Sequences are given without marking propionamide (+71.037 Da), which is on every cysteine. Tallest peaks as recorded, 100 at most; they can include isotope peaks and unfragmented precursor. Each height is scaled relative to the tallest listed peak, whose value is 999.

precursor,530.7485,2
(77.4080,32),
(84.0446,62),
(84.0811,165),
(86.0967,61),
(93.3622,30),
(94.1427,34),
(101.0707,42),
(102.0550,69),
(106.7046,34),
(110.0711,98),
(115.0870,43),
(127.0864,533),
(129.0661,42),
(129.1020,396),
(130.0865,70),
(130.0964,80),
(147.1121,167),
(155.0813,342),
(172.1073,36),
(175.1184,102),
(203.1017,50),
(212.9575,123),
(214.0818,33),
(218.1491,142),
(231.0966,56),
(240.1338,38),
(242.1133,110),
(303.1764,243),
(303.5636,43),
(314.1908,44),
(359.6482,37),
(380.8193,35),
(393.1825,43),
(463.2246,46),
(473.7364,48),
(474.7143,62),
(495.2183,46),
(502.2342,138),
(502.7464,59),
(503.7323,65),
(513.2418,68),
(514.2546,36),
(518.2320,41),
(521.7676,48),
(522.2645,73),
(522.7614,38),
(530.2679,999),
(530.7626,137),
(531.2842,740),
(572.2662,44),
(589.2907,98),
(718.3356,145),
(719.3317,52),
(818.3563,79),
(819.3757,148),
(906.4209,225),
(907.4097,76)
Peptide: GPSTENQEAK (secure)
Theoretical neutral mass: 1059.4833 Da
Error: -0.8 ppm
Bond coverage: 7 of 9
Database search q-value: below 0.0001
From protein: Golgi brefeldin A resistant guanine nucleotide exchange factor 1 (GBF1, A0ABI0NXB0)
Residues: 1136-1145
Taxon: Bos taurus
Neutral mass: 1059.482 Da
Order not fixed by the main ion series: N6-E8
Fragment annotation:
  84.0446 imm E-H2O
  84.0811 imm K-NH3
  101.0707 imm Q
  102.0550 imm E
  127.0864 a2
  129.1020 y1-H2O
  130.0865 y1-NH3
  147.1121 y1
  155.0813 b2
  203.1017 internal TE-CO
  218.1491 y2
  231.0966 internal TE
  242.1133 b3
  502.2342 y9(2+)
  572.2662 y5-NH3
  589.2907 y5
  718.3356 y6
  819.3757 y7
  906.4209 y8

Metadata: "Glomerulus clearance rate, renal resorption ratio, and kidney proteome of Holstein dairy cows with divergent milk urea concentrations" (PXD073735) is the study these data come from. organism=Bos taurus. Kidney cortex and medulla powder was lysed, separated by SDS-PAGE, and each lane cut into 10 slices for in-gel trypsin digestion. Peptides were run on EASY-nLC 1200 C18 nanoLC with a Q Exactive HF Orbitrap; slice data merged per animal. Experimental condition: strain: German Holstein; material: kidney cortex and medulla; medium: total mixed ration, 15% crude protein. The enzyme used for digestion was trypsin. Acquisition was done on Q Exactive HF.